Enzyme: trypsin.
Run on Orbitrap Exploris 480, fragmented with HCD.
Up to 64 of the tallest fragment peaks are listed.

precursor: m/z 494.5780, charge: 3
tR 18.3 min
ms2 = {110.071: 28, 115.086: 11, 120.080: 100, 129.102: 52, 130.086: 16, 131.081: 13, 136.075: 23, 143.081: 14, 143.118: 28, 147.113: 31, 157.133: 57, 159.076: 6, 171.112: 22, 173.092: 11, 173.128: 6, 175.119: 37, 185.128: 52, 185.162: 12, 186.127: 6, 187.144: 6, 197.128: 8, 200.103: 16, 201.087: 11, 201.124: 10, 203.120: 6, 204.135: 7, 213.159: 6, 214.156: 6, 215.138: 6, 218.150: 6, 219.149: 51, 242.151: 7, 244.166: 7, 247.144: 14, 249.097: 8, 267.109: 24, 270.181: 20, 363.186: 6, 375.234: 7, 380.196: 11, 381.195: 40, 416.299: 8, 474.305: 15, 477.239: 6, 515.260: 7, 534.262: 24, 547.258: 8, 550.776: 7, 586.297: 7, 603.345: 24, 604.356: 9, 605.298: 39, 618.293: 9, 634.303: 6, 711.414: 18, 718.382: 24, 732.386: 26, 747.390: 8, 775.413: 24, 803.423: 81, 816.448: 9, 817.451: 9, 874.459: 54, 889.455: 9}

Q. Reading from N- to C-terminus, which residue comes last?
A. R, that is, arginine.

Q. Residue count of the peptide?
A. Length: 13 residues.

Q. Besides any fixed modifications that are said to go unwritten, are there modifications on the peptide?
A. Yes, the peptide bears oxidation on M6 and oxidation on M9.

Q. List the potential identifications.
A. FVAAGM(ox)NPM(ox)DLKR
Conf.: 0.99

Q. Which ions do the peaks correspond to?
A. 175.119: y1, 416.299: y3, 775.413: y6, 889.455: y7, 547.258: y9^2, 618.293: y11^2, 247.144: b2, 711.414: y6-64, 515.260: y9-64^2, 586.297: y11-64^2, 219.149: a2, 200.103: internal AAG, 242.151: internal VAA, 120.080: F immonium

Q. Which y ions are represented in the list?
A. y1, y3, y6, y7, y9 and y11.